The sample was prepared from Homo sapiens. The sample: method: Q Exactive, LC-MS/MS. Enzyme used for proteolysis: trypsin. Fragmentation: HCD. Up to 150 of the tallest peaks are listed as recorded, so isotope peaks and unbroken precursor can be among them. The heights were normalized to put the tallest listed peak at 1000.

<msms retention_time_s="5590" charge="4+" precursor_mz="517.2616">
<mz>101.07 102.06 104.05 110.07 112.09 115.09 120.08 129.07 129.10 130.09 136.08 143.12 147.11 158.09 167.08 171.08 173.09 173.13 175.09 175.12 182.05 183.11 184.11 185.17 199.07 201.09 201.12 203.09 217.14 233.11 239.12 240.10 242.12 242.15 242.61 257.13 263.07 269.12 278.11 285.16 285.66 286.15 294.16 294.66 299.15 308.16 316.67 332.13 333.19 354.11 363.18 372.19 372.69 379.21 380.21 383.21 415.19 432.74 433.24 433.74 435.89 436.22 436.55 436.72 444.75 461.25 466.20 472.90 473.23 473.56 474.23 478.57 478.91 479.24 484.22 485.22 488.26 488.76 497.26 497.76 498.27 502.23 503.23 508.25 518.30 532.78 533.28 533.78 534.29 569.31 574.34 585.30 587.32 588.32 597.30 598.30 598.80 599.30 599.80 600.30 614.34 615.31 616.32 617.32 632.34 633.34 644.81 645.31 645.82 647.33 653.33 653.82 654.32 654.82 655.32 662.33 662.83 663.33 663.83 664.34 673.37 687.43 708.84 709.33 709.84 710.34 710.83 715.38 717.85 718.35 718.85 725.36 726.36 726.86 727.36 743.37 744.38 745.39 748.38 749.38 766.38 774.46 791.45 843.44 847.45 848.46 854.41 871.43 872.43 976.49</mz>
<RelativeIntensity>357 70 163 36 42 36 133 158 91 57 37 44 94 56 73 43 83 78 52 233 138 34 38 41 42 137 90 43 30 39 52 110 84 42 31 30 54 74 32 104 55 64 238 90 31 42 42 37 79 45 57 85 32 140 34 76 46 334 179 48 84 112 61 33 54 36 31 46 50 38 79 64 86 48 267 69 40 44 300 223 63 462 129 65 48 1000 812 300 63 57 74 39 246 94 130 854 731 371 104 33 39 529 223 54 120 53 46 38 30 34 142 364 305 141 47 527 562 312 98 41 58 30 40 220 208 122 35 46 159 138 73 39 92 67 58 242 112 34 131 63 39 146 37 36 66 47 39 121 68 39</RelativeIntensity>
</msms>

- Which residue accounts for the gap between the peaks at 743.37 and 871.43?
  It works out to 128.06, which fits glutamine (Q) (residue mass 128.06).

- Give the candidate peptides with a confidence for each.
  ERESLQQMAEVTREGFR
How sure: confident, 99%
Other contenders: none in contention

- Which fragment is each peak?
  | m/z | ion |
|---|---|
| 532.78 | y9++ |
| 598.30 | y10++ |
| 533.28 | y9++ isotope |
| 598.80 | y10++ isotope |
| 662.83 | y11++ isotope |
| 615.31 | b5 |
| 662.33 | y11++ |
| 502.23 | b4 |
| 599.30 | y10++ 2nd isotope |
| 653.82 | y11-NH3++ |
| 101.07 | immonium Q |
| 432.74 | y7++ |
| 663.33 | y11++ 2nd isotope |
| 654.32 | y11-NH3++ isotope |
| 497.26 | y8++ |
| 533.78 | y9++ 2nd isotope |
| 484.22 | b4-H2O |
| 587.32 | a5 |
| 743.37 | b6 |
| 175.12 | y1 |
| 616.32 | b5 isotope |
| 497.76 | y8++ isotope |
| 433.24 | y7++ isotope |
| 104.05 | immonium M |
| 717.85 | y12-NH3++ |
| 653.33 | y11-H2O++ |
| 654.82 | y11-NH3++ 2nd isotope |
| 379.21 | y3 |
| 718.35 | y12-NH3++ isotope |
| 201.09 | int. AE |
| 120.08 | immonium F |
| 748.38 | y6-NH3 |
| 597.30 | b5-H2O |
| 503.23 | b4 isotope |
| 871.43 | b7 |
| 436.22 | b7++ |
| 744.38 | b6 isotope |
| 599.80 | y10++ 3rd isotope |
| 663.83 | y11++ 3rd isotope |
| 588.32 | a5 isotope |
| 726.36 | y12++ |
| 201.12 | int. SL |
| 372.19 | b6++ |
| 173.09 | int. AE-CO |
| 474.23 | a4 |
| 173.13 | int. SL-CO |
| 383.21 | y6++ |
| 269.12 | b2-NH3 |
| 718.85 | y12-NH3++ 2nd isotope |
| 102.06 | a1 |
| 485.22 | b4-H2O isotope |
| 872.43 | b7 isotope |
| 726.86 | y12++ isotope |
| 847.45 | y7-NH3 |
| 508.25 | y4 |
| 286.15 | b2 |
| 498.27 | y8++ 2nd isotope |
| 749.38 | y6-NH3 isotope |
| 534.29 | y9++ 3rd isotope |
| 727.36 | y12++ 2nd isotope |
| 363.18 | b6-H2O++ |
| 158.09 | y1-NH3 |
| 617.32 | b5 2nd isotope |
| 175.09 | int. MA-CO |
| 433.74 | y7++ 2nd isotope |
| 655.32 | y11-NH3++ 3rd isotope |
| 715.38 | a6 |
| 415.19 | b3 |
| 488.76 | y8-H2O++ isotope |
| 203.09 | int. MA |
| 242.15 | int. LQ |
| 308.16 | b5++ |
| 112.09 | immonium R-NH3 |
| 488.26 | y8-H2O++ |
| 854.41 | b7-NH3 |
| 725.36 | b6-H2O |
| 976.49 | y8-NH3 |
| 332.13 | int. MAE |
| 843.44 | a7 |
| 647.33 | y5-NH3 |
| 380.21 | y3 isotope |
| 183.11 | int. SL-H2O |
| 436.72 | b7++ isotope |
| 372.69 | b6++ isotope |
| 242.61 | b4-H2O++ |
| 299.15 | b5-H2O++ |
| 257.13 | int. QQ |